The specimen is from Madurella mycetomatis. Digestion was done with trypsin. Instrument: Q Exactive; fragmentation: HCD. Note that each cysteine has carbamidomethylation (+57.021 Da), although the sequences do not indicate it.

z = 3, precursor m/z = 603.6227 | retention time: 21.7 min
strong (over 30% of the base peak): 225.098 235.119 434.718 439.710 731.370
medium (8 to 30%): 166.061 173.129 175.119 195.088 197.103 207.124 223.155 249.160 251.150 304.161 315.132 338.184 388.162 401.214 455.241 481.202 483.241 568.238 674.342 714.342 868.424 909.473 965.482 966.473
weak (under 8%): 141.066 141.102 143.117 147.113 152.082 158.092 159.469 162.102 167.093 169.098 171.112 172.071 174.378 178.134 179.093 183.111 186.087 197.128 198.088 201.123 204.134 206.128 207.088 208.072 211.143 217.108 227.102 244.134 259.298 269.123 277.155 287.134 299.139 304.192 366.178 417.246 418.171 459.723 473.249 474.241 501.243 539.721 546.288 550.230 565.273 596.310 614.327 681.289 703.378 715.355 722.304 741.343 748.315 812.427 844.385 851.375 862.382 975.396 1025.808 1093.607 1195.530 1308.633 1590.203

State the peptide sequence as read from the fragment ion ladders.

The precursor is at m/z 603.6227, its charge is 3+, and its neutral mass is 1807.846 Da.

y ladder, read from the C-terminal end, beginning with water plus a proton (19.018):
y1 175.119: +156.101 = R
y2 304.161: +129.042 = E
y3 417.246: +113.085 = L/I
y4 546.288: +129.042 = E
y5 674.342: +128.054 = Q
y6 731.370: +57.028 = G
y7 868.424: +137.054 = H
y8 965.482: +97.058 = P
y10 1195.530: +230.048 = a gap consistent with D + D
y11 1308.633: +113.103 = L/I
How far from the last y ion to MH+? 500.22 = residues not identified by this step

The b-ion series, read from the N-terminus, with a start of 1.007 (one proton):
b2 277.155: +276.148 = possibly L/I + Y (order not shown)
b4 501.243: +224.088 = possibly H + S (order not shown)
b5 614.327: +113.084 = L/I
b7 844.385: +230.058 = a gap consistent with D + D

Together the steps give {276.148}{224.088}L{230.058}PHGQELER, with each open stretch written as its mass. L is written for L/I.

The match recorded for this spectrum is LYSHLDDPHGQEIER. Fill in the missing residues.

Gap 276.148 -> LY (276.147)
Gap 224.088 -> SH (224.091)
Gap 230.058 -> DD (230.054)
Its calculated mass is 1807.849 Da, and the precursor gives 1807.846.

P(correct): 0.99
Marked peaks: 158.092 [y1-NH3]; 175.119 [y1]; 249.160 [a2]; 277.155 [b2]; 287.134 [y2-NH3]; 304.161 [y2]; 315.132 [internal GQE]; 338.184 [internal SHL]; 366.178 [internal HLD]; 388.162 [internal YSH]; 417.246 [y3]; 434.718 [y7 2+]; 473.249 [a4]; 474.241 [y8-H2O 2+]; 481.202 [internal HLDD]; 483.241 [y8 2+]; 501.243 [b4]; 546.288 [y4]; 596.310 [b5-H2O]; 614.327 [b5]; 674.342 [y5]; 714.342 [y6-NH3]; 731.370 [y6]; 844.385 [b7]; 868.424 [y7]; 965.482 [y8]; 1195.530 [y10]; 1308.633 [y11]